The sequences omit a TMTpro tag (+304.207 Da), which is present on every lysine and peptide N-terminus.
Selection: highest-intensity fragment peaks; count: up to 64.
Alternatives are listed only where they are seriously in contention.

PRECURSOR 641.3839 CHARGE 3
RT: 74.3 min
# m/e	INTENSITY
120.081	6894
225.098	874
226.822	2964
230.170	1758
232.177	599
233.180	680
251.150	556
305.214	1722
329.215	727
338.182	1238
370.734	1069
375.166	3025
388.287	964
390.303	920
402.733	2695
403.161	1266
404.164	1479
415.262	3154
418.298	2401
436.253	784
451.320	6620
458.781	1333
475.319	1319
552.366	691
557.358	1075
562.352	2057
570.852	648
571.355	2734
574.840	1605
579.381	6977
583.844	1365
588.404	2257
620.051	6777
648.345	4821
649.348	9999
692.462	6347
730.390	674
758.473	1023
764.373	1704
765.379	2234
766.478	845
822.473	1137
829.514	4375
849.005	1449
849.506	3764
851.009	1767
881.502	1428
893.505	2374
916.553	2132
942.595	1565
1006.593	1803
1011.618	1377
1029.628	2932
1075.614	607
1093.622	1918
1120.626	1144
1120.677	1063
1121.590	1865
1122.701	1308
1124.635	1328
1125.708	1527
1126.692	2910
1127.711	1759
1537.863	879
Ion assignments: y1 +K 451.320, y2 +Q 579.381, y3 +L 692.462, y4 +H 829.514, y4²⁺ 415.262, y5 +S 916.553, y5²⁺ 458.781, y6 +L 1029.628, b1 +L 418.298, b2 +G 475.319, b3 +L 588.404, b5 +SM[+15.9949] 822.473, b6 +A 893.505, b7 +L 1006.593, b8 +S 1093.622, y2-NH3 562.352, y6-H2O 1011.618, b5-CH4SO 758.473, b7-CH4SO 942.595, b8-H2O 1075.614, a1 390.303, parent-CH4SO³⁺ 620.051, int(LSH) 338.182, whole tag 305.214
Matches:
1. LGLSM[+15.9949]ALSHLQK [firm, 99%]
Chemical formula: C73[13C]14H150N18[15N]4O23S; Calculated monoisotopic mass: 1921.1316 Da; Mass error: -0.9 ppm; From protein: Large ribosomal subunit protein uL4 (rplD, P61061); Observed mass: 1921.130 Da; Residues whose order the peaks leave open: S4-M5

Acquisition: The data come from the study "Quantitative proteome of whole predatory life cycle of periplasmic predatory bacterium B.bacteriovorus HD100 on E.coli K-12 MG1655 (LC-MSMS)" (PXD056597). The sample material stems from Bdellovibrio bacteriovorus HD100. The peptides come from proteins digested with trypsin. MS/MS acquired on Orbitrap Fusion Lumos.